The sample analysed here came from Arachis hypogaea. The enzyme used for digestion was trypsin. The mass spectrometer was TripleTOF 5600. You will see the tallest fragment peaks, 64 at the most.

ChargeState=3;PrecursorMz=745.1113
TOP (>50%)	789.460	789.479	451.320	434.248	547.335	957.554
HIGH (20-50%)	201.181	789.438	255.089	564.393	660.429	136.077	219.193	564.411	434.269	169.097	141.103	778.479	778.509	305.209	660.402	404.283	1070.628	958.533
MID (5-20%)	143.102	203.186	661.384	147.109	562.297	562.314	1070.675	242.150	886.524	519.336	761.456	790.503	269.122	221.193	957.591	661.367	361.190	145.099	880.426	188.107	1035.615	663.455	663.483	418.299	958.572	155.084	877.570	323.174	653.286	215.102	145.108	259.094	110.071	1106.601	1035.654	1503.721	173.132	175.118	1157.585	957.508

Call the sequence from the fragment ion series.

Charge 3+ and m/z 745.1113 put the neutral mass of the precursor at 2232.312 Da.

y series, read from the C-terminus, starting from water plus a proton (19.018):
y1 451.320: +432.302 = K(+304.21)
y2 564.411: +113.091 = L/I
y3 663.483: +99.072 = V
y4 778.509: +115.026 = maybe D
y5 877.570: +99.061 = V
y7 1035.654: +158.084 = maybe A + S, or G + T; order not shown
Intact peptide (MH+) less the final y ion: 1197.67 = an open gap

b-ion ladder, read starting at the N-terminus, from a single proton (1.007):
b1 434.248: +433.241 = E with the terminal +304.21
b2 547.335: +113.087 = L/I
b3 660.429: +113.094 = L/I
b4 789.460: +129.031 = E
b5 886.524: +97.064 = P
b6 957.554: +71.030 = A
b7 1070.628: +113.074 = L/I

b 1070.628 plus y 1035.654 differs from the neutral mass plus two protons by 128.04 = Q

Putting the steps together: (+304.21)-ELLEPALQ(158.084 Da)V(115.026 Da)VLK(+304.21). This is not a full sequence. L is written for L/I.

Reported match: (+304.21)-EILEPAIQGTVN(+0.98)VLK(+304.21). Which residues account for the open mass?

158.084 = GT (calculated 158.069)
115.026 = N(+0.98) (calculated 115.027)
The whole peptide comes to 2232.319 Da, against 2232.312 measured.

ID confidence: secure
Fragment ions: 434.248 = b1, 451.320 = y1, 519.336 = a2, 547.335 = b2, 564.411 = y2, 660.429 = b3, 663.483 = y3, 778.509 = y4, 789.460 = b4, 877.570 = y5, 886.524 = b5, 957.554 = b6, 1035.654 = y7, 1070.628 = b7